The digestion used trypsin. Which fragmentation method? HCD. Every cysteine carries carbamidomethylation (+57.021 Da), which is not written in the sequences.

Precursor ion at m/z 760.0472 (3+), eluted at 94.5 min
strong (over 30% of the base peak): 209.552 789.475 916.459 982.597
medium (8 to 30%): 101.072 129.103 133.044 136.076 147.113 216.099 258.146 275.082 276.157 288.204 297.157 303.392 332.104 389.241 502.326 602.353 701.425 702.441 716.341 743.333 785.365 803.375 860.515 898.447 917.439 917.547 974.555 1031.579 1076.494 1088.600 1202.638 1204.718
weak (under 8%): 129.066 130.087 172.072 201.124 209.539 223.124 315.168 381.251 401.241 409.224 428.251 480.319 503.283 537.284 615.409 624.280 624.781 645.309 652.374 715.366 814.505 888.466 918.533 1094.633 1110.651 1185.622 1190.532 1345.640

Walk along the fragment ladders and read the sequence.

Precursor record: m/z 760.0472 | charge 3+ | neutral mass 2277.120 Da.

y ions, from the C-terminus, starting at water plus a proton (19.018):
y1 147.113: +128.095 = K
y2 276.157: +129.044 = E
y3 389.241: +113.084 = L/I
y4 502.326: +113.085 = L/I
y5 615.409: +113.083 = L/I
y6 702.441: +87.032 = S
y7 789.475: +87.034 = S
y8 860.515: +71.040 = A
y 974.555: +114.040 = possibly N, or G + G
y 1031.579: +57.024 = G
y 1088.600: +57.021 = G
y 1202.638: +114.038 = N
Step from the last y ion to MH+: 1075.49 = an open gap

The b series goes from the N-terminus, and its starting value is a proton (1.007):
b 315.168: +314.161 = a gap that may be K + W (this step gives no order)
b 428.251: +113.083 = L/I
b 645.309: +217.058 = a gap that may be C(+57.02) + G (this step gives no order)
b 716.341: +71.032 = A
b 803.375: +87.034 = S
b 916.459: +113.084 = L/I
b 1076.494: +160.035 = C(+57.02)
b 1190.532: +114.038 = N

From these steps alone: <gap 314.161>L<gap 217.058>ASLCNGG<gap 114.040>ASSLLLEK. Leu and Ile weigh the same, so both are written L.

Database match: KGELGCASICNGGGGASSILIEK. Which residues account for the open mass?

The gap of 314.161 is KGE, calculated 314.159.
The gap of 217.058 is GC[+57.0215], calculated 217.052.
The gap of 114.040 is GG, calculated 114.043.
Calculated mass 2277.109 Da; observed 2277.120 Da.

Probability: 0.99
Interpreted peaks: 101.072: int GA-CO; 129.066: int GA; 129.103: y1-H2O; 130.087: y1-NH3; 133.044: imm C(cam); 147.113: y1; 172.072: int NG; 201.124: int SI; 216.099: int GAS; 258.146: y2-H2O; 275.082: int CN; 276.157: y2; 297.157: b3-H2O; 315.168: b3; 332.104: int CNG; 389.241: y3; 401.241: int SSIL; 428.251: b4; 502.326: y4; 615.409: y5; 624.280: b12^2+; 624.781: b12^2+ iso1; 645.309: b6; 702.441: y6; 716.341: b7; 785.365: b8-H2O; 789.475: y7; 803.375: b8; 860.515: y8; 888.466: a9; 898.447: b9-H2O; 916.459: b9; 917.439: y19-NH3^2+; 974.555: y10; 1031.579: y11; 1076.494: b10; 1088.600: y12; 1185.622: y13-NH3; 1190.532: b11; 1202.638: y13; 1345.640: y14-NH3